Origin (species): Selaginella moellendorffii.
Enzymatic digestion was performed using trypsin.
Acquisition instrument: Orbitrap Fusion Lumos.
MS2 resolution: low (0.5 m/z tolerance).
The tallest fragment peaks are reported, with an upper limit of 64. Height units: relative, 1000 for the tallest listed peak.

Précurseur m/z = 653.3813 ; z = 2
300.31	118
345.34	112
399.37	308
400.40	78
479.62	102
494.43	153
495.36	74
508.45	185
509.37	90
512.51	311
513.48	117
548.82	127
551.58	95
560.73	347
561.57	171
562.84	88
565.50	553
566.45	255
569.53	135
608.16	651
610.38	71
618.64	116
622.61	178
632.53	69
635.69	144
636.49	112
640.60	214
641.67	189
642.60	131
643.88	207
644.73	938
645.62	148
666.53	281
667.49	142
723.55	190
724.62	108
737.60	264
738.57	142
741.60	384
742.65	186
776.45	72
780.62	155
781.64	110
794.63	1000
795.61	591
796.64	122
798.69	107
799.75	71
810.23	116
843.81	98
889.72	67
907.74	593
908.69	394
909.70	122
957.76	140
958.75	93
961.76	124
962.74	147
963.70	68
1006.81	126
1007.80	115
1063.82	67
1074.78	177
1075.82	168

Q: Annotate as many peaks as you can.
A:
* 345.34 = y3 +IGR
* 508.45 = y4 +Y
* 565.50 = y5 +G
* 666.53 = y6 +T
* 737.60 = y7 +A
* 794.63 = y8 +G
* 907.74 = y9 +I
* 1006.81 = y10 +V
* 560.73 = y11²⁺ +L
* 300.31 = b3 +SVL
* 399.37 = b4 +V
* 512.51 = b5 +I
* 569.53 = b6 +G
* 640.60 = b7 +A
* 741.60 = b8 +T
* 798.69 = b9 +G
* 961.76 = b10 +Y
* 1074.78 = b11 +I
* 776.45 = y8-H2O
* 889.72 = y9-H2O
* 494.43 = b5-H2O
* 622.61 = b7-H2O
* 723.55 = b8-H2O
* 780.62 = b9-H2O
* 551.58 = b6-H2O or y11-H2O²⁺
* 644.73 = parent-H2O²⁺
* 400.40 = b4 isotope
* 513.48 = b5 isotope
* 566.45 = y5 isotope
* 667.49 = y6 isotope
* 724.62 = b8-H2O isotope
* 738.57 = y7 isotope
* 742.65 = b8 isotope
* 795.61 = y8 isotope
* 799.75 = b9 isotope
* 908.69 = y9 isotope

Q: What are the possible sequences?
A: SVLVIGATGYIGR
Chance of being right: 0.99

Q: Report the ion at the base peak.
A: The peak at m/z 794.63 is y8: the last 8 residues (GATGYIGR), charge 1+.